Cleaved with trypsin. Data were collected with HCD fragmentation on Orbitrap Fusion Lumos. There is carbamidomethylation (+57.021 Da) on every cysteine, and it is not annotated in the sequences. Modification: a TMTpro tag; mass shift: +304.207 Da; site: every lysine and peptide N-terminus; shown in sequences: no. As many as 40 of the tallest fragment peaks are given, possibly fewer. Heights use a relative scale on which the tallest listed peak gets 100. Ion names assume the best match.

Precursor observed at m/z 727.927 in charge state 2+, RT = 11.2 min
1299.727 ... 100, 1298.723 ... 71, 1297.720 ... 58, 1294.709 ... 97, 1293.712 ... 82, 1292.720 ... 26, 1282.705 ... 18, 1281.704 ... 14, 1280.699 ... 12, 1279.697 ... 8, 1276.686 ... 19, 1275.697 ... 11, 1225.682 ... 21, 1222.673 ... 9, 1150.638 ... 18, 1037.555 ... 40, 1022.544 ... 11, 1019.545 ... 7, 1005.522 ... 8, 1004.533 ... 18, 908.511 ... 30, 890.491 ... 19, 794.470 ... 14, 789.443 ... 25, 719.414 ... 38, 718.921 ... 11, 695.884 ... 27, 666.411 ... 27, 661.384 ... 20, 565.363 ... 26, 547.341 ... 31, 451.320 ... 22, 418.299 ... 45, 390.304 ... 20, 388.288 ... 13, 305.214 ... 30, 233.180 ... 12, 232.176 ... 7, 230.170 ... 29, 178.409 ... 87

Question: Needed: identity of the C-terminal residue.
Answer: Lysine, written K.

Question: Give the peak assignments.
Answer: [(451.320, "y1"), (565.363, "y2"), (666.411, "y3"), (794.470, "y4"), (908.511, "y5"), (1037.555, "y6"), (418.299, "b1"), (547.341, "b2"), (661.384, "b3"), (789.443, "b4"), (890.491, "b5"), (1004.533, "b6"), (1019.545, "y6-H2O"), (390.304, "a1"), (718.921, "precursor-H2O^2"), (719.414, "precursor-NH3^2"), (305.214, "intact tag")]

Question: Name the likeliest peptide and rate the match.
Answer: IENQTNK (very strong)

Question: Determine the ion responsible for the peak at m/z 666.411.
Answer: At m/z 666.411 the ion is y3, which denotes the last 3 residues (TNK), charge 1+.

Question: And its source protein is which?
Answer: Activating transcription factor 7-interacting protein 1 (ATF7IP, Q6VMQ6), residues 932 to 938.

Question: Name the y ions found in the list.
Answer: y1, y2, y3, y4, y5 and y6.

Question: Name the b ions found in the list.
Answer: b1, b2, b3, b4, b5 and b6.